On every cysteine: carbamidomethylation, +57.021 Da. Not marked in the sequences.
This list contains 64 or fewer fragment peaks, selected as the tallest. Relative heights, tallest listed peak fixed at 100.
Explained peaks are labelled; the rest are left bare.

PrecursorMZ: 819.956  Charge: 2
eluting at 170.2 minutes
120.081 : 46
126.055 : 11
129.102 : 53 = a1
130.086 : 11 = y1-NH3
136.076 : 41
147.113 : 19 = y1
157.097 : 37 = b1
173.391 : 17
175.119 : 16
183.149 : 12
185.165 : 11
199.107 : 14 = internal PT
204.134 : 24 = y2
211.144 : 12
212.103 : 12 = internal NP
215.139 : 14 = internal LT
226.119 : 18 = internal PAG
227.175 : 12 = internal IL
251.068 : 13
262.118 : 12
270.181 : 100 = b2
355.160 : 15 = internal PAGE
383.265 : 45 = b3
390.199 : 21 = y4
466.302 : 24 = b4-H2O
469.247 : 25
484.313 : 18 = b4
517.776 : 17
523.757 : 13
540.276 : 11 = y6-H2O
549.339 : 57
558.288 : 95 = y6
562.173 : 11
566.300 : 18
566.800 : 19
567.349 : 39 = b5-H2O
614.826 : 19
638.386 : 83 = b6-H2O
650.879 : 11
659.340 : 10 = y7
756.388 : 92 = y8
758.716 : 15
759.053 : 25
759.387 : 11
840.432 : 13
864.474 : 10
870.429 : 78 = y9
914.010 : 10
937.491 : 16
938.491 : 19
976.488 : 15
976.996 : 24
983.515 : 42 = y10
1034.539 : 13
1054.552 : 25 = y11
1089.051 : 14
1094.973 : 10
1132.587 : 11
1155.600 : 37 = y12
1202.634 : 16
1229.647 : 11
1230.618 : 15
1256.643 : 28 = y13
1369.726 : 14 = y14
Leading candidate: (+43.01)-LILTTAINPTPAGEGK (prob. 0.90)
Elemental formula: C72H123N19O24
Monoisotopic mass: 1637.8988 Da
Intensity explained: 61%
Bonds covered: 13 of 15
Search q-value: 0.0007
Measured neutral mass: 1637.897 Da
Stretches of unproven order: P11-A12, G13-E14

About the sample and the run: The sample: organism: human gut microbiota; material: fecal microbes (stool). The digesting enzyme was trypsin. Spectra were recorded on Orbitrap Fusion using HCD fragmentation.